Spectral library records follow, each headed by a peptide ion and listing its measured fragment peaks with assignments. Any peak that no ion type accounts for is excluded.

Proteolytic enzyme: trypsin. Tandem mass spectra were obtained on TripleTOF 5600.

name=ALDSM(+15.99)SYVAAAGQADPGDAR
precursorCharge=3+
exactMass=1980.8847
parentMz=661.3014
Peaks
m/z 515.256 intensiteit 100 y5
m/z 246.155 intensiteit 42 y2
m/z 630.279 intensiteit 30 y6
m/z 701.311 intensiteit 20 y7
m/z 1025.459 intensiteit 17 b10
m/z 957.432 intensiteit 17 y10
m/z 1352.635 intensiteit 17 b14
m/z 1096.503 intensiteit 16 b11
m/z 954.424 intensiteit 13 b9
m/z 258.131 intensiteit 11 y5++
m/z 784.333 intensiteit 10 b7
m/z 1153.529 intensiteit 10 b12
m/z 886.394 intensiteit 7 y9
m/z 766.313 intensiteit 7 b7-H2O
m/z 498.229 intensiteit 7 y5-NH3
m/z 1099.501 intensiteit 6 y12
m/z 936.426 intensiteit 6 b9-H2O
m/z 829.393 intensiteit 6 y8
m/z 270.108 intensiteit 5 DPG internal
m/z 883.386 intensiteit 5 b8
m/z 229.130 intensiteit 4 y2-NH3
Posterior probability: 0.99

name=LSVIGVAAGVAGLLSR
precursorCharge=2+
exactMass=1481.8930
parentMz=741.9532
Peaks
m/z 1482.902 intensiteit 100 precursor
m/z 1070.637 intensiteit 44 y12
m/z 772.480 intensiteit 32 y8
m/z 914.544 intensiteit 32 y10
m/z 545.342 intensiteit 17 y5
m/z 843.494 intensiteit 16 y9
m/z 282.181 intensiteit 13 b3-H2O
m/z 1013.616 intensiteit 12 y11
m/z 616.380 intensiteit 11 y6
m/z 715.443 intensiteit 10 y7
m/z 938.575 intensiteit 10 b11
m/z 569.363 intensiteit 8 b6
m/z 693.426 intensiteit 7 b8-H2O
m/z 867.527 intensiteit 6 b10
m/z 551.357 intensiteit 5 b6-H2O
m/z 711.445 intensiteit 5 b8
m/z 750.453 intensiteit 5 b9-H2O
m/z 375.237 intensiteit 5 y3
Posterior probability: 0.99

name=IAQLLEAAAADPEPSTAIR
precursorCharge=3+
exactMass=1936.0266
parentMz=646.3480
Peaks
m/z 644.362 intensiteit 100 y6
m/z 870.471 intensiteit 59 y8
m/z 313.187 intensiteit 27 b3
m/z 227.102 intensiteit 19 PE internal
m/z 539.356 intensiteit 19 b5
m/z 985.498 intensiteit 18 y9
m/z 426.271 intensiteit 16 b4
m/z 810.469 intensiteit 16 b8
m/z 773.404 intensiteit 16 y7
m/z 952.532 intensiteit 14 b10
m/z 626.351 intensiteit 14 y6-H2O
m/z 547.322 intensiteit 13 y5
m/z 739.426 intensiteit 13 b7
m/z 460.289 intensiteit 12 y4
m/z 1056.524 intensiteit 12 y10
m/z 199.109 intensiteit 11 PE-CO internal
m/z 359.238 intensiteit 9 y3
m/z 1164.619 intensiteit 9 b12
m/z 493.247 intensiteit 9 y9++
m/z 881.513 intensiteit 8 b9
m/z 1067.581 intensiteit 8 b11
Posterior probability: 0.99

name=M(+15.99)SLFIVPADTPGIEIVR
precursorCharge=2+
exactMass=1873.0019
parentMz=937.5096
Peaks
m/z 1167.641 intensiteit 100 y11
m/z 707.386 intensiteit 30 b6
m/z 608.314 intensiteit 19 b5
m/z 495.225 intensiteit 14 b4
m/z 348.158 intensiteit 13 b3
m/z 884.534 intensiteit 12 y8
m/z 1266.689 intensiteit 12 y12
m/z 689.380 intensiteit 10 b6-H2O
m/z 783.475 intensiteit 8 y7
m/z 679.385 intensiteit 8 a6
m/z 235.076 intensiteit 7 b2
m/z 1526.854 intensiteit 7 y14
m/z 1379.773 intensiteit 7 y13
m/z 580.319 intensiteit 6 a5
m/z 590.294 intensiteit 5 b5-H2O
m/z 1091.544 intensiteit 4 b10
m/z 320.163 intensiteit 4 a3
m/z 544.316 intensiteit 4 b5-CH4SO
m/z 467.234 intensiteit 3 a4
m/z 330.151 intensiteit 3 b3-H2O
m/z 1070.603 intensiteit 3 y10
Posterior probability: 0.99